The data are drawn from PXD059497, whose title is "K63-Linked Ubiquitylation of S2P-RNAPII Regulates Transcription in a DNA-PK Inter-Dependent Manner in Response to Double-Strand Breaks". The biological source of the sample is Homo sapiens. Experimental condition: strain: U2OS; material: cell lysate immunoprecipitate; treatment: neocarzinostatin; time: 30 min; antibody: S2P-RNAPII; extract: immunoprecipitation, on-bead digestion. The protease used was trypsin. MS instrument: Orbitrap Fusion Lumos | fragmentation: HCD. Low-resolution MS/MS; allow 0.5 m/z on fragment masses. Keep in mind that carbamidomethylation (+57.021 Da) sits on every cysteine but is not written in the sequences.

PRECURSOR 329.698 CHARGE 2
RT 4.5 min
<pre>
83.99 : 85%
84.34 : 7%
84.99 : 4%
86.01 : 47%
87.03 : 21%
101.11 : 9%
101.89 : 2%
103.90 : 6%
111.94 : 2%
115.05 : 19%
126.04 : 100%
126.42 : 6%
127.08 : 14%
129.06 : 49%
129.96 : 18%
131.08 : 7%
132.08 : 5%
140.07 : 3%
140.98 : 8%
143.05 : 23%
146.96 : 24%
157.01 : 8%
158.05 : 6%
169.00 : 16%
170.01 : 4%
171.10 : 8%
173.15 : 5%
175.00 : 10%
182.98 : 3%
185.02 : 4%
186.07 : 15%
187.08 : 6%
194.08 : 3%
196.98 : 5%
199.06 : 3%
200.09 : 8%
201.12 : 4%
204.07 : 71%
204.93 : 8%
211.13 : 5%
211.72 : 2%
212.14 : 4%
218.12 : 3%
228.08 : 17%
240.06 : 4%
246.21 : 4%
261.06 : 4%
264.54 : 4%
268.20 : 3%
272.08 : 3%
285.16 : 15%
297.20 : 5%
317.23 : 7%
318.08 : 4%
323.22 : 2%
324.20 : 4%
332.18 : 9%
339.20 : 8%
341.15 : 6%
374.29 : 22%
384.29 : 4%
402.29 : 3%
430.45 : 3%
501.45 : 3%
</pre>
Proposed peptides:
* LGGGLGGK (75%)
* QVGVAGK (5%)
More than one sequence is compatible with the scan.
Precursor neutral mass: 657.381 Da
Marked peaks, assuming the first:
<pre>
83.99 : 85% [?]
84.34 : 7% [?]
84.99 : 4% [?]
86.01 : 47% [?]
87.03 : 21% [?]
101.11 : 9% [?]
101.89 : 2% [?]
103.90 : 6% [?]
111.94 : 2% [?]
115.05 : 19% [?]
126.04 : 100% [?]
126.42 : 6% [?]
127.08 : 14% [?]
129.06 : 49% [y1-H2O]
129.96 : 18% [?]
131.08 : 7% [?]
132.08 : 5% [?]
140.07 : 3% [?]
140.98 : 8% [?]
143.05 : 23% [a2]
146.96 : 24% [y1]
157.01 : 8% [?]
158.05 : 6% [?]
169.00 : 16% [?]
170.01 : 4% [?]
171.10 : 8% [b2]
173.15 : 5% [?]
175.00 : 10% [?]
182.98 : 3% [?]
185.02 : 4% [?]
186.07 : 15% [y2-H2O]
187.08 : 6% [?]
194.08 : 3% [?]
196.98 : 5% [?]
199.06 : 3% [?]
200.09 : 8% [a3]
201.12 : 4% [?]
204.07 : 71% [y2]
204.93 : 8% [?]
211.13 : 5% [?]
211.72 : 2% [?]
212.14 : 4% [?]
218.12 : 3% [?]
228.08 : 17% [b3]
240.06 : 4% [?]
246.21 : 4% [?]
261.06 : 4% [y3]
264.54 : 4% [?]
268.20 : 3% [?]
272.08 : 3% [?]
285.16 : 15% [b4]
297.20 : 5% [?]
317.23 : 7% [?]
318.08 : 4% [?]
323.22 : 2% [?]
324.20 : 4% [?]
332.18 : 9% [?]
339.20 : 8% [?]
341.15 : 6% [?]
374.29 : 22% [y4]
384.29 : 4% [?]
402.29 : 3% [?]
430.45 : 3% [?]
501.45 : 3% [?]
</pre>